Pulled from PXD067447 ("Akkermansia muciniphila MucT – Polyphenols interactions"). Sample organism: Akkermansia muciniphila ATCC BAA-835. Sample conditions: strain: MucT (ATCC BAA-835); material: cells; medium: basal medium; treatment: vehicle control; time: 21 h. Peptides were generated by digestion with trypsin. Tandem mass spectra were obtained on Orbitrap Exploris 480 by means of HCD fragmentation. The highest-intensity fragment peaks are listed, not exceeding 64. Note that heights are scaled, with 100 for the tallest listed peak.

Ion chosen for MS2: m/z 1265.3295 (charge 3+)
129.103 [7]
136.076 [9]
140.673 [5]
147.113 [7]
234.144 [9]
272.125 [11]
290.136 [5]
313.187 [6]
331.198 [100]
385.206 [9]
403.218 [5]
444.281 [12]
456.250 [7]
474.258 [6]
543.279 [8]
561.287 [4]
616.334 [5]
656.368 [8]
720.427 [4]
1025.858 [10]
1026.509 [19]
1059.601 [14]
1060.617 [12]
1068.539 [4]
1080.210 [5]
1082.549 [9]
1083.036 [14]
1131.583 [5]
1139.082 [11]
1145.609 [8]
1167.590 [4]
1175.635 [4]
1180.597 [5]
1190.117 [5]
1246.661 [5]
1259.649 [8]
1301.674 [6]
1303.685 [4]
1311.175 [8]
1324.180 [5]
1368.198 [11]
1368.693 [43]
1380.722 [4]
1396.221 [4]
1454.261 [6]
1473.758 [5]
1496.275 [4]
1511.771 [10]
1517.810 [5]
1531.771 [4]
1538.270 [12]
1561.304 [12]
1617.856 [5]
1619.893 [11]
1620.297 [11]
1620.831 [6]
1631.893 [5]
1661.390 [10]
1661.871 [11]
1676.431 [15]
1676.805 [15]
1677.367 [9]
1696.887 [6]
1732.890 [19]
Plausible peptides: {"STTLASIVDFINQDRHDHIITLEDPIEYLIPSK": "fairly confident"}
Molecular formula: C170H269N43O55; Matched intensity: 48%; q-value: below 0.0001; Protein's organism: Akkermansia muciniphila
What each peak is:
331.20,y3
1059.60,y9
444.28,y4
272.13,b3-18
1661.87,b15
1368.20,b24(2+)
1139.08,b20(2+)
136.08,Y immonium
1082.55,b19(2+)
385.21,b4-18
234.14,y2
1259.65,prec-17(3+)
543.28,b6-18
656.37,b7-18
456.25,b5-18
147.11,y1
129.10,y1-18
1301.67,b23-18(2+)
474.26,b5
313.19,y3-18
403.22,b4
616.33,int. PIEYL
290.14,b3
1180.60,b21-18(2+)
1517.81,y13
720.43,y6
561.29,b6
1303.69,y11